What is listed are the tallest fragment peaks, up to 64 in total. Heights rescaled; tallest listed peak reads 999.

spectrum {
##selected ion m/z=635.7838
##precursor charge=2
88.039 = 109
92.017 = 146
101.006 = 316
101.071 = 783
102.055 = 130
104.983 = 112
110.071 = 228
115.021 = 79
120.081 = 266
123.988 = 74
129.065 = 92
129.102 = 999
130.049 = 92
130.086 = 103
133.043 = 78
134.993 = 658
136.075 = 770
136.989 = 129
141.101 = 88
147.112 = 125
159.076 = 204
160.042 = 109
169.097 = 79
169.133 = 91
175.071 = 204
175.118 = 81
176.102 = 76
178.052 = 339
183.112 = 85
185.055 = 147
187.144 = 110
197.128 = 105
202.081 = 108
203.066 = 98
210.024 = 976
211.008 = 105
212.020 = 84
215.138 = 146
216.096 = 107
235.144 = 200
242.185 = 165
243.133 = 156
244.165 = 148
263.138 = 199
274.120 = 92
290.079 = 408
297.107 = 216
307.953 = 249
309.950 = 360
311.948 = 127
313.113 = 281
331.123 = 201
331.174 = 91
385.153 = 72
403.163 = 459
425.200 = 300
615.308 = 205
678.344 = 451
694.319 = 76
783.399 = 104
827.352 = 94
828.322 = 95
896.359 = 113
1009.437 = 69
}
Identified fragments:
* 297.107 = y2
* 425.200 = y3
* 827.352 = y6
* 203.066 = b2
* 331.123 = b3
* 185.055 = b2-H2O
* 313.113 = b3-H2O
* 88.039 = a1
* 175.071 = a2
* 101.071 = imm Q
* 102.055 = imm E
* 133.043 = imm C(cam)
* 136.075 = imm Y
Interpretation: DSQIC(+57.02)ELKYD (confidence 70%)

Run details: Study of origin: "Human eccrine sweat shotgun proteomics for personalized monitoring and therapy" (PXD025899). The biological material was derived from Homo sapiens. Recorded for this sample: material: eccrine sweat; clinical group: healthy. The protease here was trypsin. Mass spectrometer used: Q Exactive Plus. Fragment peaks have been charge-reduced to 1+ wherever their charge could be determined.